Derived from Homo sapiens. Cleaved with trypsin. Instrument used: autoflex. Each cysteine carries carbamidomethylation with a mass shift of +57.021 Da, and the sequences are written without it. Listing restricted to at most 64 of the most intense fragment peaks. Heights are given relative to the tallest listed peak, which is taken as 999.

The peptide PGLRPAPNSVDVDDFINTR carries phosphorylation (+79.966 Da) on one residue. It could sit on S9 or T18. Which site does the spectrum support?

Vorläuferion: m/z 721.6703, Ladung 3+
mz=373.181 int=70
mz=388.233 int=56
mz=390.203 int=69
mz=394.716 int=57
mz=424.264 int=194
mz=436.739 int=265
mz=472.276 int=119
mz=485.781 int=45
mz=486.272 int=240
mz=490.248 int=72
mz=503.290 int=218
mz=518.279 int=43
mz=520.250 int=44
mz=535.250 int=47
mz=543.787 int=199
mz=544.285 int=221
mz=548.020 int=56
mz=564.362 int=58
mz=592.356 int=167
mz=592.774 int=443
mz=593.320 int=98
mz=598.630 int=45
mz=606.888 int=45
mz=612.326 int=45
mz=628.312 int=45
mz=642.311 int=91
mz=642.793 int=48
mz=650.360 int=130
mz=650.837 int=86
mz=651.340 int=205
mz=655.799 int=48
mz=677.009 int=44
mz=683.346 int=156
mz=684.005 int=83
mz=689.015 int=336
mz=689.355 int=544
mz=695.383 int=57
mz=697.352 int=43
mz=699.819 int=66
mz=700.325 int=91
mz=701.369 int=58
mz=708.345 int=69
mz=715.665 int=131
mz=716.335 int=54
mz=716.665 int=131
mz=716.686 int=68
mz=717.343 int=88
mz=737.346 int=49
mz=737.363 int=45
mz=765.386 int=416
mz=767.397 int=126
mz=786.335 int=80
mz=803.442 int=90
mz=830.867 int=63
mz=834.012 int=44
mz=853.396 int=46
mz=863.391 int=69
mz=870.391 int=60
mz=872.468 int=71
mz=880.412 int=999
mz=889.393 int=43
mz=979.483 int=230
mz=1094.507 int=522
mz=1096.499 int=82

The peptide is PGLRPAPNS(ph)VDVDDFINTR; the site is S9. What is seen for b11++ at 592.774, y7 at 880.412 and y9 at 1094.507 fits S9 and does not fit T18.

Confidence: very high
Peaks accounted for: y3 at 390.203; y4 at 503.290; y5 at 650.360; y6 at 765.386; y7 at 880.412; y8 at 979.483; y8++ at 490.248; y9 at 1094.507; y13++ at 786.335; y15++ at 870.391; b4 at 424.264; b6 at 592.356; b8 at 803.442; b11++ at 592.774; b12++ at 642.311; b13++ at 699.819; b15++ at 830.867; y3-NH3 at 373.181; y4-NH3 at 486.272; y7-NH3 at 863.391; y13-H3PO4++ at 737.346; b9-H3PO4 at 872.468; b9-H3PO4++ at 436.739; b11-H3PO4++ at 543.787; b12-H3PO4++ at 593.320; b13-H3PO4++ at 650.837; b14-H3PO4++ at 708.345; a6 at 564.362; prec-H3PO4+++ at 689.015; prec-H2O+++ at 715.665; b11-H3PO4++ iso1 at 544.285; prec-H3PO4+++ iso1 at 689.355; b13++ iso1 at 700.325